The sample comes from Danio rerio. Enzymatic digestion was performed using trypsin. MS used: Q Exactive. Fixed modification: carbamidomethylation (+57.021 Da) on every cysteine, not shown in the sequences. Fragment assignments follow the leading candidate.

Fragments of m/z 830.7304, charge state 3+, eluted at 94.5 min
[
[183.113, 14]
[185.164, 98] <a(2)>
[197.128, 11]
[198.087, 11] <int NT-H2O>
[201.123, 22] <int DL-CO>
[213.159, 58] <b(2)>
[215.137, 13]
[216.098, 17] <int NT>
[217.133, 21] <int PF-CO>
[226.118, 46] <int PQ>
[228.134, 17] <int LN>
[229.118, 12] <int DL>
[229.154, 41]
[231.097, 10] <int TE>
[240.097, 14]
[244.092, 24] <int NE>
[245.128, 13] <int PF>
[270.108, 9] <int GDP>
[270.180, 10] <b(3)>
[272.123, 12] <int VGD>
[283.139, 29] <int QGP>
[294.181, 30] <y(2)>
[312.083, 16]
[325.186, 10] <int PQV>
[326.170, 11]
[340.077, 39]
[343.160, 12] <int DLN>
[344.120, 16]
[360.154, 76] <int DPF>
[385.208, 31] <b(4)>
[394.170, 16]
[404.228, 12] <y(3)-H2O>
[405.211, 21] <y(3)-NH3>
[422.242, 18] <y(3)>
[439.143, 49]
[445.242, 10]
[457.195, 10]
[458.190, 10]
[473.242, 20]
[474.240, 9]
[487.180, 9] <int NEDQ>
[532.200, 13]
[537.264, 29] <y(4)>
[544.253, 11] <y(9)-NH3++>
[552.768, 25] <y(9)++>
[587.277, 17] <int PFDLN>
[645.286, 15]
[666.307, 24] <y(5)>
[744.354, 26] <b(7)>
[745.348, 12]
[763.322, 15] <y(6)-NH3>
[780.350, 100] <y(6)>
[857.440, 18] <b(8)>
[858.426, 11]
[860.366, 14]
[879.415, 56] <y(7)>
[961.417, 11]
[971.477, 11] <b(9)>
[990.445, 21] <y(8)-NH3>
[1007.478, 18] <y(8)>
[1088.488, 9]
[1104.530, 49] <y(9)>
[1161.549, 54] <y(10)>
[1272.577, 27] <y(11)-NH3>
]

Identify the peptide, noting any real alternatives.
{"IVGDPFDLNTEQGPQVNEDQFK": "99%"}

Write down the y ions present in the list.
y2, y3, y4, y5, y6, y7, y8, y9 and y10.

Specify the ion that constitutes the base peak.
The m/z 780.350 peak is y(6), meaning the last 6 residues (NEDQFK), charge 1+.